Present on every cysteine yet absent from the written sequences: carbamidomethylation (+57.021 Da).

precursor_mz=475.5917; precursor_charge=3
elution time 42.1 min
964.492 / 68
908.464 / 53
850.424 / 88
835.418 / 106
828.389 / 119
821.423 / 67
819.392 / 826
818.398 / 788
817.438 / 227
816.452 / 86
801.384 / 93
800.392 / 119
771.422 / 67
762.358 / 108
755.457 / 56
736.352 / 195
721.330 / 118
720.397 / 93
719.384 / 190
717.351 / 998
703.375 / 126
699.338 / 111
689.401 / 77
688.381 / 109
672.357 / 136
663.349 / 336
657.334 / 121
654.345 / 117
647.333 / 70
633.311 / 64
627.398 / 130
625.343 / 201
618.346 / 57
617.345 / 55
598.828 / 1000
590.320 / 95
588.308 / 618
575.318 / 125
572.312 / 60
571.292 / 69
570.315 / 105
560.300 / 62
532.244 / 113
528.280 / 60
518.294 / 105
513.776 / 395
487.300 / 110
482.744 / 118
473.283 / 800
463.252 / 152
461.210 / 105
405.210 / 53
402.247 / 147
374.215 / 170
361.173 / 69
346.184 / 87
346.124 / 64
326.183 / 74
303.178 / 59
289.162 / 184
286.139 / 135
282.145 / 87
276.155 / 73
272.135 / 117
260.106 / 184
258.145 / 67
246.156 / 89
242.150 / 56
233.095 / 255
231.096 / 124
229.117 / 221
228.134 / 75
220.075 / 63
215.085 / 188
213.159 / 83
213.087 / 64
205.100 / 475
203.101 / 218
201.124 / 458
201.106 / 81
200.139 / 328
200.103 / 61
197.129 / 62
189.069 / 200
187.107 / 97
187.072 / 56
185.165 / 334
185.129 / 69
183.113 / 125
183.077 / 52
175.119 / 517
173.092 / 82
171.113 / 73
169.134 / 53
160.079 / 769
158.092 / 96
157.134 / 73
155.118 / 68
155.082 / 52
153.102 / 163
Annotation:
  175.12 y1+
  246.16 y2+
  528.28 y5+
  625.34 y6+
  463.25 y9++
  513.78 y10++
  570.32 y11++
  598.83 y12++
  663.35 y13++
  229.12 b2+
  286.14 b3+
  158.09 y1-NH3+
  326.18 y3-NH3+
  908.46 y9-NH3+
  654.35 y13-H2O++
  201.12 a2+
  258.15 a3+
Assignment: VEGLTSGRPGQPAR, almost certain, 99%
Modified residues: none; Molecular formula: C59H101N21O20; Bond coverage: 9 of 13; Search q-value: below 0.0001; Organism: Ruegeria pomeroyi; Order not shown by the fragments: S6-R8, G10-P12
Probably co-isolated: MNDTIAGAR (2+), giving y3+ 303.18, y4+ 374.22, y5+ 487.30, y7+ 703.38

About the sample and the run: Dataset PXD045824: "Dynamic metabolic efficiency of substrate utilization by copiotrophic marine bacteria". Species listed for the study: Alteromonas macleodii and Ruegeria pomeroyi DSS-3. Peptides were generated by digestion with trypsin. Instrument of acquisition: Orbitrap Fusion.